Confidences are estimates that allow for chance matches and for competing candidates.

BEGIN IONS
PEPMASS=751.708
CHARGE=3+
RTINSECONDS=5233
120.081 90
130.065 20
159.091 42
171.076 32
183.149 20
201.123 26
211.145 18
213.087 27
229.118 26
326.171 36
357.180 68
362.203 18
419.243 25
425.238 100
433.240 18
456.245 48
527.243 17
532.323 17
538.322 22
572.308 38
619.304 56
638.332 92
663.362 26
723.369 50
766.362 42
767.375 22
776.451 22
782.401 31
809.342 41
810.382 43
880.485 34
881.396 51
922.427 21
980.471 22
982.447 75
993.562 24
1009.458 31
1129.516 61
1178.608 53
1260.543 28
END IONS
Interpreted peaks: 362.203 (y3+ +SQK), 433.240 (y4+ +A), 619.304 (y6+ +GE), 881.396 (y8+ +DF), 982.447 (y9+ +T), 1129.516 (y10+ +F), 1260.543 (y11+ +M), 229.118 (b2+ +VE), 357.180 (b3+ +Q), 456.245 (b4+ +V), 880.485 (b8+), 993.562 (b9+ +I), 201.123 (a2+), 183.149 (int(PI-CO)), 211.145 (int(PI)), 425.238 (int(PIVD)), 538.322 (int(PIVDI)), 120.081 (immonium F)
Call: VEQVPIVDIMFTDFGEASQK
Confidence: very high
PTMs: none; Molecular formula: C101H157N23O33S; Share of listed intensity explained: 51%; Backbone bonds with an ion: 11 of 19; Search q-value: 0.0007

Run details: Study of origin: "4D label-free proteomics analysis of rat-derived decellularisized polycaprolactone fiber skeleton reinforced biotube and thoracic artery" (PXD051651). Origin (species): Rattus norvegicus. Recorded for this sample: material: decellularized polycaprolactone fiber reinforced biotube. Protein cleavage by trypsin. Mass spectrometer Orbitrap Fusion, fragmentation HCD.